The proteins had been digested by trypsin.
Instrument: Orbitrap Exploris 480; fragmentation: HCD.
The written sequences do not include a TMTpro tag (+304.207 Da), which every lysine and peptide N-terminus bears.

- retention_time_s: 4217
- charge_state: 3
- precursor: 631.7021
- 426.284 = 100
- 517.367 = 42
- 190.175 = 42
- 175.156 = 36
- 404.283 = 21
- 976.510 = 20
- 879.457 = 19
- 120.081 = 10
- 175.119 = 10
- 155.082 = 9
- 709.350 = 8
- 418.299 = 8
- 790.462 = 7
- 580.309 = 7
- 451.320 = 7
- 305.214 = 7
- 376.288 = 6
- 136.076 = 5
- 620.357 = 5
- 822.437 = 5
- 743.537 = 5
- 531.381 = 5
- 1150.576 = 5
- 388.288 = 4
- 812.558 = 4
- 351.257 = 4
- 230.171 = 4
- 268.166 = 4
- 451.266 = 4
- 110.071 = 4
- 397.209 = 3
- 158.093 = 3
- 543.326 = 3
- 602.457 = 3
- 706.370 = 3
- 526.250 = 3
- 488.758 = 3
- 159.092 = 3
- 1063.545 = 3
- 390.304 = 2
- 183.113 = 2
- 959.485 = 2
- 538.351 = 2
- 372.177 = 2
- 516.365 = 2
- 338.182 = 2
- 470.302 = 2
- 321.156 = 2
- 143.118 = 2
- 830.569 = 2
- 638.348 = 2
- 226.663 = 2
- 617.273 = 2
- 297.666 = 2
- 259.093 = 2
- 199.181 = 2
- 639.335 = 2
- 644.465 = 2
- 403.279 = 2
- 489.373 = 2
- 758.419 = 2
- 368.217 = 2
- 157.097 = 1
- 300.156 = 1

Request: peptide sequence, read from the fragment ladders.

The 3+ precursor at m/z 631.7021 corresponds to a neutral mass of 1892.084 Da.

From the C-terminus, the y series, with water plus one proton (19.018) as its origin:
y1 175.119: +156.101 = R
y2 338.182: +163.063 = Y
y3 451.266: +113.084 = L/I
y4 580.309: +129.043 = E
y5 709.350: +129.041 = E
y6 822.437: +113.087 = L/I
y7 879.457: +57.020 = G
y8 976.510: +97.053 = P
y9 1063.545: +87.035 = S
y10 1150.576: +87.031 = S
Remaining mass between the last y ion and MH+: 742.52 = a stretch of undetermined residues

b series from the N-terminal end, starting value H+ (1.007):
b1 404.283: +403.276 = V with the terminal +304.21
b2 517.367: +113.084 = L/I
b4 743.537: +226.170 = perhaps L/I + L/I
b5 830.569: +87.032 = S

That gives VL<gap 226.170>SSPGLEELYR; these steps do not settle the rest. Leu and Ile weigh the same, so both are written L.

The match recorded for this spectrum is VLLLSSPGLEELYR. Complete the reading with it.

226.170 Da is LL, whose residues add up to 226.168.
The peptide's calculated mass is 1892.094 Da.

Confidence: 0.99
Ions assigned: 175.119 y1; 338.182 y2; 451.266 y3; 580.309 y4; 709.350 y5; 822.437 y6; 879.457 y7; 976.510 y8; 488.758 y8 2+; 1063.545 y9; 1150.576 y10; 404.283 b1; 517.367 b2; 743.537 b4; 830.569 b5; 158.093 y1-NH3; 321.156 y2-NH3; 959.485 y8-NH3; 812.558 b5-H2O; 376.288 a1; 489.373 a2; 602.457 a3; 268.166 internal PGL; 300.156 internal GLE; 372.177 internal LEE; 397.209 internal PGLE; 526.250 internal PGLEE; 639.335 internal PGLEEL; 136.076 imm(Y); 305.214 cleaved tag